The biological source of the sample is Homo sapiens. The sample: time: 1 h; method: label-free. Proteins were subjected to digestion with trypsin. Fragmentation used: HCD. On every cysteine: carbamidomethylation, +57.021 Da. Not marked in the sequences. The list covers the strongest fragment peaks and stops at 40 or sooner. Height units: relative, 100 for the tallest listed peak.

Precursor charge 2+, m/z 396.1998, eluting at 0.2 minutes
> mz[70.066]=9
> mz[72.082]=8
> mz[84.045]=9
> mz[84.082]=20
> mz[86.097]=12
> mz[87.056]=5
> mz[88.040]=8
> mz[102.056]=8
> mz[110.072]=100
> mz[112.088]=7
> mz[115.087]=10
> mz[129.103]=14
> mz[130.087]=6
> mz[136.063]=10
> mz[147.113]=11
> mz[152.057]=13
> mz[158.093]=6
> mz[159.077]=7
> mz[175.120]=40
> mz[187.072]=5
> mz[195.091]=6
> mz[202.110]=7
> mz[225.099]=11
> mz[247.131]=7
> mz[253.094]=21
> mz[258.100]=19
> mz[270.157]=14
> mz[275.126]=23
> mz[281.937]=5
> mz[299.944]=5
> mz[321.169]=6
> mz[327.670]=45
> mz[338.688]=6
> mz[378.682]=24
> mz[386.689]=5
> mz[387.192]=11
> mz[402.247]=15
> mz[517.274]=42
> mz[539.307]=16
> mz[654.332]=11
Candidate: HHGAVDR, probability 0.60; or DHHGAVR, probability 0.25
The fragments do not clearly separate these candidates.
Neutral mass: 790.385 Da
Peak assignments (top candidate): 72.082 = immonium V | 88.040 = immonium D | 110.072 = immonium H | 112.088 = immonium R-NH3 | 158.093 = y1-NH3 | 175.120 = y1 | 247.131 = a2 | 275.126 = b2 | 327.670 = y6++ | 387.192 = precursor-H2O++ | 517.274 = y5 | 654.332 = y6